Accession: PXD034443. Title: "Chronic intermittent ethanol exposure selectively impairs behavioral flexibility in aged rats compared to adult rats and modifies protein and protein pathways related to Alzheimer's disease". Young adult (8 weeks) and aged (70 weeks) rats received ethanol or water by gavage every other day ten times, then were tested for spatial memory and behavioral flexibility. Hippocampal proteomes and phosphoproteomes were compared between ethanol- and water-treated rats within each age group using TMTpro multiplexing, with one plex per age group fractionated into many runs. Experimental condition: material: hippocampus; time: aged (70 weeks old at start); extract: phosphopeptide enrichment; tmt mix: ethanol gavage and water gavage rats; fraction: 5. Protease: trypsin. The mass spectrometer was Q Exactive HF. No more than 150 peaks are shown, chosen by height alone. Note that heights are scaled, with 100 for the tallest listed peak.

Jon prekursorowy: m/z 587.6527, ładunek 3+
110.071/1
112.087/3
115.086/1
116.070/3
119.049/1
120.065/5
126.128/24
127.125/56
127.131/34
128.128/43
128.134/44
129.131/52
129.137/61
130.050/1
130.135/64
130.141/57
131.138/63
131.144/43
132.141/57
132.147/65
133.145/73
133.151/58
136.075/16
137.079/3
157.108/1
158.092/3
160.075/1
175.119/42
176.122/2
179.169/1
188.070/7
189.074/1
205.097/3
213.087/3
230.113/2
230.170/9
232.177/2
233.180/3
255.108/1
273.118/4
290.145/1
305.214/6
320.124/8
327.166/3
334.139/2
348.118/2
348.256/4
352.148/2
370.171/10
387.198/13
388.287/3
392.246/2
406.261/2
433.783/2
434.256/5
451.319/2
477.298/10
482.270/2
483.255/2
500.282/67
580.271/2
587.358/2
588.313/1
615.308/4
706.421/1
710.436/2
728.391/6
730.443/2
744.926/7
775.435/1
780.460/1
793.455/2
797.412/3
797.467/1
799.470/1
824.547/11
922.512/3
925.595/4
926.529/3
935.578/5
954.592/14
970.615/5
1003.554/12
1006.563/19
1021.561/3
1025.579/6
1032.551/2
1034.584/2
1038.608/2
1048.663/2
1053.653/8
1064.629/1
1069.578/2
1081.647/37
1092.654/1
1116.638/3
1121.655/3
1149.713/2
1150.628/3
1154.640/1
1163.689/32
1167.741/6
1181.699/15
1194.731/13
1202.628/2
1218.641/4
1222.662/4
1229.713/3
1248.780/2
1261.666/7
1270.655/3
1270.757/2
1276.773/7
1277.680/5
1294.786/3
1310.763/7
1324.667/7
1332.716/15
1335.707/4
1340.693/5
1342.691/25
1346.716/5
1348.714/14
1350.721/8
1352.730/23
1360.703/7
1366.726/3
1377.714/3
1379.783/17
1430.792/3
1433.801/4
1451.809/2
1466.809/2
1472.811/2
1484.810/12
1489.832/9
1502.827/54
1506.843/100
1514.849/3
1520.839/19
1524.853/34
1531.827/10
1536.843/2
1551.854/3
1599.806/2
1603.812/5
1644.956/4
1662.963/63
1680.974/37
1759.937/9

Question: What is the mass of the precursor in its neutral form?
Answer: 1759.936 Da. Working: subtract the proton mass 1.00728 from the m/z, then multiply by 3.

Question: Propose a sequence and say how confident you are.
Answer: {"[TMTpro]-EK[TMTpro]S[Phospho]LDLPDR": "99%"}

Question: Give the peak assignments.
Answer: {"112.087": "immonium R-NH3", "126.128": "reporter ion", "127.125": "reporter ion", "127.131": "reporter ion", "128.128": "reporter ion", "128.134": "reporter ion", "129.131": "reporter ion", "129.137": "reporter ion", "130.135": "reporter ion", "130.141": "reporter ion", "131.138": "reporter ion", "131.144": "reporter ion", "132.141": "reporter ion", "132.147": "reporter ion", "133.145": "reporter ion", "133.151": "reporter ion", "157.108": "y1-H2O", "158.092": "y1-NH3", "175.119": "y1", "176.122": "y1 isotope", "273.118": "y2-NH3", "290.145": "y2", "305.214": "intact tag", "370.171": "y3-NH3", "387.198": "y3", "406.261": "a1", "433.783": "b2^2+", "434.256": "b1", "482.270": "y4-H2O", "483.255": "y4-NH3", "500.282": "y4", "615.308": "y5", "728.391": "y6", "744.926": "b8-H3PO4^2+", "797.412": "y7-H3PO4", "935.578": "b3-H3PO4", "1048.663": "b4-H3PO4", "1163.689": "b5-H3PO4", "1229.713": "y8-H3PO4", "1261.666": "b5", "1276.773": "b6-H3PO4"}

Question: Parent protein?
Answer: Disks large-associated protein 2 (Dlgap2, P97837), residues 1010 to 1018.

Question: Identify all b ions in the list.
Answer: b1, b2 and b5.

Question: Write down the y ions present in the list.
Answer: y1, y2, y3, y4, y5 and y6.

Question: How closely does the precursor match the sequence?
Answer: Compared with the calculated m/z (587.6528), the error amounts to -0.2 ppm.